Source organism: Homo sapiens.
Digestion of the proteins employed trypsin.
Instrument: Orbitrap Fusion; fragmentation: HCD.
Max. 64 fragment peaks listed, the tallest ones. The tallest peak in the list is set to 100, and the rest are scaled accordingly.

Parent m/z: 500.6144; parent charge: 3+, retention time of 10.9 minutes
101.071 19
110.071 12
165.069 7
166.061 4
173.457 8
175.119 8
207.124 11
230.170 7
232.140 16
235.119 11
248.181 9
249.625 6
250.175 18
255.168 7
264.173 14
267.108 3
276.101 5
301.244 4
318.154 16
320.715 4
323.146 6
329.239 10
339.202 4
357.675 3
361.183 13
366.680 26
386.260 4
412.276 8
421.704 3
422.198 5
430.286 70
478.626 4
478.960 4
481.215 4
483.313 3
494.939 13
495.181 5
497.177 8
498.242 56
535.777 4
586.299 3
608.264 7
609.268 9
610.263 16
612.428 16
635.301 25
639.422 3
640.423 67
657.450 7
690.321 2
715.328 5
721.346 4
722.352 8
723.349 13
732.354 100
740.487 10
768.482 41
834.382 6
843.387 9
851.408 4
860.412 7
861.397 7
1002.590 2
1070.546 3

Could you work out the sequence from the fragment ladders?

The precursor at m/z 500.6144 with charge 3+ has a neutral mass of 1498.821 Da.

y series, reading in from the C-terminus, initial value water plus a proton (19.018):
y1 175.119: +156.101 = R
y2 232.140: +57.021 = G
y3 361.183: +129.043 = E
y4 498.242: +137.059 = H
y5 635.301: +137.059 = H
y6 732.354: +97.053 = P
y7 860.412: +128.058 = Q
y9 1070.546: +210.134 = a gap that may be L/I + P (this step gives no order)
How far from the last y ion to MH+? 429.28 = a gap that may be L/I + S, or T + V, after taking off the terminal +229.16 (this step gives no order)

Stepping through the b ions from the N-terminus, beginning from a proton (1.007):
b1 329.239: +328.232 = V with the terminal +229.16
b2 430.286: +101.047 = T
b4 640.423: +210.137 = a gap that may be L/I + P (this step gives no order)
b5 768.482: +128.059 = Q
b7 1002.590: +234.108 = a gap that may be A + Y, or F + S, or H + P (this step gives no order)

From these steps alone: [+229.1629]-VT<gap 210.137>QPHHEGR.

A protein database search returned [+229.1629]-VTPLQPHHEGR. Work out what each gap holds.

210.137 = PL (calculated 210.137)
The whole peptide comes to 1498.821 Da, against 1498.821 measured.

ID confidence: 99%
Annotation: 101.071 imm. Q, 110.071 imm. H, 175.119 y1, 207.124 PH-CO internal, 230.170 cleaved tag, 232.140 y2, 235.119 PH internal, 249.625 y4++, 267.108 HE internal, 301.244 a1, 318.154 y5++, 329.239 b1, 339.202 PLQ internal, 357.675 y6-H2O++, 361.183 y3, 366.680 y6++, 412.276 b2-H2O, 421.704 y7-H2O++, 422.198 y7-NH3++, 430.286 b2, 481.215 y4-NH3, 494.939 precursor-NH3+++, 498.242 y4, 535.777 y9++, 586.299 y10++, 612.428 a4, 635.301 y5, 640.423 b4, 715.328 y6-NH3, 732.354 y6, 740.487 a5, 768.482 b5, 843.387 y7-NH3, 860.412 y7, 1002.590 b7, 1070.546 y9